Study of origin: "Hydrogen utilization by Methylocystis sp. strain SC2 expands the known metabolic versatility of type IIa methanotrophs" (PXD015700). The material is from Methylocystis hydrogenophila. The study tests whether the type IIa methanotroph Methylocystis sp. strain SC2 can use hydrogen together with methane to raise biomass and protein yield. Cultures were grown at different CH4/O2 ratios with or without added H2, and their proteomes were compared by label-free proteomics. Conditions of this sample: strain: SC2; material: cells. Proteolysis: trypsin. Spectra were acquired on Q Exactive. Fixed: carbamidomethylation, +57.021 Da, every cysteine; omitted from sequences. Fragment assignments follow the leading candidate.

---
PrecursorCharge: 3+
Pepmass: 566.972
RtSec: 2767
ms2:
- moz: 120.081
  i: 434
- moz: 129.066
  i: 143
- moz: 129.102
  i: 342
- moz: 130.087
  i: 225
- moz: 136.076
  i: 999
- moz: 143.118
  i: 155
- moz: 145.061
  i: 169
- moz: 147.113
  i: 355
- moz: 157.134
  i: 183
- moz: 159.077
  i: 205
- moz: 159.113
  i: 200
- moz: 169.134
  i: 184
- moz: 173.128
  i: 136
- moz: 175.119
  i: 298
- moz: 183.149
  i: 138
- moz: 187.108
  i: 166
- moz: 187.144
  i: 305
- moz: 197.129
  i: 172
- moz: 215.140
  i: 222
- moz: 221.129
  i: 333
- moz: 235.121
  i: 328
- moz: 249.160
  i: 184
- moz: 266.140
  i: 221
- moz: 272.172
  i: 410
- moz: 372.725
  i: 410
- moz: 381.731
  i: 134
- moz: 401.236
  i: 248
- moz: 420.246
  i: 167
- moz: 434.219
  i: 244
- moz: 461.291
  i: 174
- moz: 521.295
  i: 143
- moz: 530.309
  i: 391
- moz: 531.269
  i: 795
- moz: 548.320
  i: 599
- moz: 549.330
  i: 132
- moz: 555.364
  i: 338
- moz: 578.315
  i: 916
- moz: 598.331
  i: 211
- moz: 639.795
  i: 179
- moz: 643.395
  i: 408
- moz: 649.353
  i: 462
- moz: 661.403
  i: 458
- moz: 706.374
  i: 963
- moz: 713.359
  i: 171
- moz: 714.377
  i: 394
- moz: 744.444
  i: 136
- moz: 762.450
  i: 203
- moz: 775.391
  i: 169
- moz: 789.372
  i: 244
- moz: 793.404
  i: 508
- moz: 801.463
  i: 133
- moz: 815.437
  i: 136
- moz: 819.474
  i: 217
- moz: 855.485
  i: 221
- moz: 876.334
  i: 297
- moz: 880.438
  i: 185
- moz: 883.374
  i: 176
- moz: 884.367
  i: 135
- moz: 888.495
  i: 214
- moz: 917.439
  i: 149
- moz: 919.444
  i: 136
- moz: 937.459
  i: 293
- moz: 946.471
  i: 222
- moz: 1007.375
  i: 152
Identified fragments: [(129.07, "int GA"), (129.10, "y1-H2O"), (130.09, "y1-NH3"), (145.06, "int GS"), (147.11, "y1"), (159.08, "int TG"), (159.11, "int SV-CO"), (187.11, "int SV"), (187.14, "int IT-CO"), (197.13, "int IT-H2O"), (215.14, "int IT"), (235.12, "b2"), (372.73, "b7-H2O(2+)"), (381.73, "b7(2+)"), (401.24, "b8-H2O(2+)"), (420.25, "y4"), (461.29, "b4"), (521.30, "y5"), (530.31, "b5-H2O"), (548.32, "b5"), (578.32, "y6"), (643.40, "b6-H2O"), (649.35, "y7"), (661.40, "b6"), (706.37, "y8"), (744.44, "b7-H2O"), (762.45, "b7"), (775.39, "y9-H2O"), (793.40, "y9"), (801.46, "b8-H2O"), (819.47, "b8"), (880.44, "y10"), (888.50, "b9-H2O"), (919.44, "y11-H2O"), (937.46, "y11")]
Best candidate: HPIISITGSSGAGTSSVK (confident, 99%)
Formula: C72H123N21O26
Intensity explained: 57%
Measured neutral mass: 1697.894 Da
Stretches of unproven order: H1-P2, S15-V17